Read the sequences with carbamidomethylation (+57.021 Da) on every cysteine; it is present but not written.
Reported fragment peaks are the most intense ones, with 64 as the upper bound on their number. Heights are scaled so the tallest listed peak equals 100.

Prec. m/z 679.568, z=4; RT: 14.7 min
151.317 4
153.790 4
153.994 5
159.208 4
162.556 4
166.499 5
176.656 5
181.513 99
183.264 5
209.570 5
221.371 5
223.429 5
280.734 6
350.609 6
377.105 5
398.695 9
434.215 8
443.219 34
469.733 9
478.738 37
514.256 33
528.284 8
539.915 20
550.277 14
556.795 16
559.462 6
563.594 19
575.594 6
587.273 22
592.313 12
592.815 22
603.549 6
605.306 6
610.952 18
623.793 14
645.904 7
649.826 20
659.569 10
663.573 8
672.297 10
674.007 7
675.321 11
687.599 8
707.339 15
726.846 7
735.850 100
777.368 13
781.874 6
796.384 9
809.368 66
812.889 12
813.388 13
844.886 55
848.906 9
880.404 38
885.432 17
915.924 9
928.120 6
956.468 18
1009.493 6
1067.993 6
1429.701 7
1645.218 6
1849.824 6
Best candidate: ELKGAEDAAAAAM(ox)GDDAGPGIESSRGPR, fairly high, 90%
Modifications: oxidation on M13
Monoisotopic mass: 2714.2566 Da
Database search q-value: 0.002
Source protein: Dynein axonemal intermediate chain 4 (BOP5, Q5XPS1)
Residues: 158-185
Peak labels:
151.317 4 unknown
153.790 4 unknown
153.994 5 unknown
159.208 4 unknown
162.556 4 unknown
166.499 5 unknown
176.656 5 unknown
181.513 99 unknown
183.264 5 unknown
209.570 5 unknown
221.371 5 unknown
223.429 5 unknown
280.734 6 unknown
350.609 6 unknown
377.105 5 unknown
398.695 9 b8-H2O(2+)
434.215 8 b9-H2O(2+)
443.219 34 b9(2+)
469.733 9 b10-H2O(2+)
478.738 37 b10(2+)
514.256 33 b11(2+)
528.284 8 y10(2+)
539.915 20 y16(3+)
550.277 14 unknown
556.795 16 y11(2+)
559.462 6 unknown
563.594 19 y17(3+)
575.594 6 unknown
587.273 22 y18(3+)
592.313 12 y12(2+)
592.815 22 unknown
603.549 6 unknown
605.306 6 unknown
610.952 18 y19(3+)
623.793 14 unknown
645.904 7 unknown
649.826 20 y13(2+)
659.569 10 unknown
663.573 8 p-CH4SO(4+)
672.297 10 unknown
674.007 7 unknown
675.321 11 p-NH3(4+)
687.599 8 unknown
707.339 15 y14(2+)
726.846 7 y15-H2O(2+)
735.850 100 y15(2+)
777.368 13 y16-CH4SO(2+)
781.874 6 unknown
796.384 9 b8-H2O
809.368 66 y16(2+)
812.889 12 y17-CH4SO(2+)
813.388 13 y17-CH4SO(2+) M+1
844.886 55 y17(2+)
848.906 9 unknown
880.404 38 y18(2+)
885.432 17 b9
915.924 9 y19(2+)
928.120 6 unknown
956.468 18 b10
1009.493 6 b11-H2O
1067.993 6 unknown
1429.701 7 unknown
1645.218 6 unknown
1849.824 6 unknown

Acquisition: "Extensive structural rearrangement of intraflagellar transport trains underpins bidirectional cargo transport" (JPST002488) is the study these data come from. The sample derives from Chlamydomonas reinhardtii. Experimental condition: strain: CC-4422 (dhc1b-3, mt+); genotype: dhc1b-3 temperature-sensitive dynein-2 heavy chain mutant; material: cilia; treatment: 34 °C for 10 hours, in situ DSSO cross-linking; medium: Tris-acetate-phosphate (TAP); extract: DSSO cross-linked peptides, size exclusion chromatography fraction; fraction: SEC A2. The protease used was trypsin. For these measurements the instrument was Orbitrap Eclipse.